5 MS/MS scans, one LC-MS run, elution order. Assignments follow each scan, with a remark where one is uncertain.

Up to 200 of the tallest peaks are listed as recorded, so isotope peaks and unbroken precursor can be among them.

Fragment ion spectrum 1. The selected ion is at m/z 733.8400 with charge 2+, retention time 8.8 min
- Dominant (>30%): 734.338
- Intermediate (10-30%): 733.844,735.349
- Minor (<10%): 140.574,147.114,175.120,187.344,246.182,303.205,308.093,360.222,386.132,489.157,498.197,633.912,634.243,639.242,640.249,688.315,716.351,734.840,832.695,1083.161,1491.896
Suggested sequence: no confident match

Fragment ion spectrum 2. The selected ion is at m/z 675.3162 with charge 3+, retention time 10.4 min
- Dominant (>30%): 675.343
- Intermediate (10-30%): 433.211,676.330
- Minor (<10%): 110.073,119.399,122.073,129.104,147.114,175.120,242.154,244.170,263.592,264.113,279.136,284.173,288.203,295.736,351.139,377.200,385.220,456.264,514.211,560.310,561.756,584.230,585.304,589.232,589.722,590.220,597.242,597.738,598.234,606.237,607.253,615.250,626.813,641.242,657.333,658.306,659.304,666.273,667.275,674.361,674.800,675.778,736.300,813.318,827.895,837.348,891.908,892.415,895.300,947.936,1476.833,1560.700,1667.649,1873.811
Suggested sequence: unidentified

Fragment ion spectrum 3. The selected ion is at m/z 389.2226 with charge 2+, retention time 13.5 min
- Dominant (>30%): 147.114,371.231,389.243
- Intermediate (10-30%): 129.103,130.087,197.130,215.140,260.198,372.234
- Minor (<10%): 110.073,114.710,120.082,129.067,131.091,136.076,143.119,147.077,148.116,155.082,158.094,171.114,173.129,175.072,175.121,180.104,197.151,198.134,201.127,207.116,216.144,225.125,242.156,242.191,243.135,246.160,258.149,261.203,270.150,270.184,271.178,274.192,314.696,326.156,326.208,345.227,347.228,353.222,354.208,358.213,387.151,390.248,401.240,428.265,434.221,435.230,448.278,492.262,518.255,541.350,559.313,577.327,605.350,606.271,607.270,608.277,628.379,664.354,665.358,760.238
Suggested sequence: LSETSIK [fairly high, 90%]
Modified residues: none
Formula: C33H60N8O13
Precursor mass error: +3.4 ppm
Order taken from the database: none
Fragment annotation: y_1-18 129.103 | y_1-17 130.087 | y_1-17 isotope 131.091 | y_1 147.114 | y_1 isotope 148.116 | a_2 173.129 | b_2 201.127 | y_2 260.198 | y_2 isotope 261.203 | y_3 347.228 | y_4 448.278 | y_5-18 559.313 | y_5 577.327 | y_6 664.354 | y_6 isotope 665.358

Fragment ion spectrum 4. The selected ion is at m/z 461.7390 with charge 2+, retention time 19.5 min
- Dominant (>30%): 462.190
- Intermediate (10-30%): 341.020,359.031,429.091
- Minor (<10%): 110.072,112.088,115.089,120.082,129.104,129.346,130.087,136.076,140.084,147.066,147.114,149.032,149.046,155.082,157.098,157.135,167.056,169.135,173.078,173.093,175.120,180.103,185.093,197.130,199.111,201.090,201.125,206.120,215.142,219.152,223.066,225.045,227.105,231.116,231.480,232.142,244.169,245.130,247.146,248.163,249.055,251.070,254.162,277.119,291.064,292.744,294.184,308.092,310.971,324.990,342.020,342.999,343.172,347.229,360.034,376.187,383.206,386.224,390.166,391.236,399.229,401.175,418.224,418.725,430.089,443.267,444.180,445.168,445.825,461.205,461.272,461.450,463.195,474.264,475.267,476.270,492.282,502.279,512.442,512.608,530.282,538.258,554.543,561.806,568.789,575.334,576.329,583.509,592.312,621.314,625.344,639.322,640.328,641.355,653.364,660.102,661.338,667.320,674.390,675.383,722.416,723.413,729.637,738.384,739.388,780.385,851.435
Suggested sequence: SPVM[Oxidation]TPFK [fairly high, 90%]
Modified residues: oxidation on M4
Formula: C42H67N9O12S
Precursor mass error: +0.5 ppm
Order taken from the database: none
Fragment annotation: imm F 120.082 | y_1-18 129.104 | y_1-17 130.087 | y_1 147.114 | a_2 157.098 | b_2 185.093 | y_2 294.184 | y_7-64^2 386.224 | y_3 391.236 | y_7^2 418.224 | y_7^2 isotope 418.725 | y_4-18 474.264 | y_4-17 475.267 | y_4 492.282 | y_5-18 621.314 | y_5 639.322 | y_5 isotope 640.328 | y_6-64 674.390 | y_6 738.384 | y_6 isotope 739.388

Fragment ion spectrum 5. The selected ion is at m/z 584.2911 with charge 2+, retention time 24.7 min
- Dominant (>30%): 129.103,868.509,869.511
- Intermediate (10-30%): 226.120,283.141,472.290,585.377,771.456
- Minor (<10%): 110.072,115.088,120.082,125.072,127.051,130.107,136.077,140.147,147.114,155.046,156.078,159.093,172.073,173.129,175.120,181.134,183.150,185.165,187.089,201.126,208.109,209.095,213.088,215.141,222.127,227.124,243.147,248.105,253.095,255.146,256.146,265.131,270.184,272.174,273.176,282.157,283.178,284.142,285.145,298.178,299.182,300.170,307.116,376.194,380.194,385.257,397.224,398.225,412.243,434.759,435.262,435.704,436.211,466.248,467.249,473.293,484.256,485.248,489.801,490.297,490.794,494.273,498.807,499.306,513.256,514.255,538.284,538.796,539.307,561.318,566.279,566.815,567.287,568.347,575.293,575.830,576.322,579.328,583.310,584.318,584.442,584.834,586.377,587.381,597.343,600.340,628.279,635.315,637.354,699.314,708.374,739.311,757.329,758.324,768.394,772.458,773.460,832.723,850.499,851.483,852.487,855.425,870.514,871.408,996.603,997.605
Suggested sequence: unidentified

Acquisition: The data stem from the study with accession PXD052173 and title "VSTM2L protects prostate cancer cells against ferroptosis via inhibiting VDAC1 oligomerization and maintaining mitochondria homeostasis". The sample comes from Homo sapiens. The sample: strain: LNCaP; material: cells; health: prostate cancer; genotype: overexpression of Flag-VDAC1; treatment: anti-Flag pull-down of VDAC1; extract: anti-Flag immunoprecipitate, gel bands. Proteins were subjected to digestion with trypsin. Instrument: Q Exactive HF (fragmentation by HCD).